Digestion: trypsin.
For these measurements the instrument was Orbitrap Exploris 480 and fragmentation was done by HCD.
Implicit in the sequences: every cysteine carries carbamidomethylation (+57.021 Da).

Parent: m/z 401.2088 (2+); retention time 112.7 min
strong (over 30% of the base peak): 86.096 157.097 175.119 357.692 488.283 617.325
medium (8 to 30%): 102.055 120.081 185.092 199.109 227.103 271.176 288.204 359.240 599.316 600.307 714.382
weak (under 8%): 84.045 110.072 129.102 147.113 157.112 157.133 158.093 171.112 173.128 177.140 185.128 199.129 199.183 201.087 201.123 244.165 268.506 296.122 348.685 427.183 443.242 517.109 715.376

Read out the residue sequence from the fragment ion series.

The precursor appears at m/z 401.2088 with charge 2+; its neutral mass is 800.403 Da.

y-ion ladder, read starting at the C-terminus, from H2O plus a proton (19.018):
y1 175.119: +156.101 = R
y2 288.204: +113.085 = L/I
y3 359.240: +71.036 = A
y4 488.283: +129.043 = E
y5 617.325: +129.042 = E
y6 714.382: +97.057 = P
Whole peptide (MH+) minus the last y ion: 87.03 = S

The match is the peptide SPEEAIR. Its calculated mass is 800.403 Da. Telling L from I takes more than these masses.

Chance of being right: 99%
Explained peaks: y5+ = 617.325, y6++ = 357.692, y4+ = 488.283, a2+ = 157.097, Imm-L/I = 86.096, y1+ = 175.119, y3+ = 359.240, b2+ = 185.092, int. PE-CO = 199.109, y5-H2O+ = 599.316, int. PE = 227.103, y6+ = 714.382, Imm-E = 102.055, y2+ = 288.204, y2-NH3+ = 271.176, y6-H2O++ = 348.685, Imm-E-H2O = 84.045, int. AI-CO = 157.133, y1-NH3+ = 158.093, b3-H2O+ = 296.122, int. AI = 185.128, int. EA = 201.087, int. PEEA = 427.183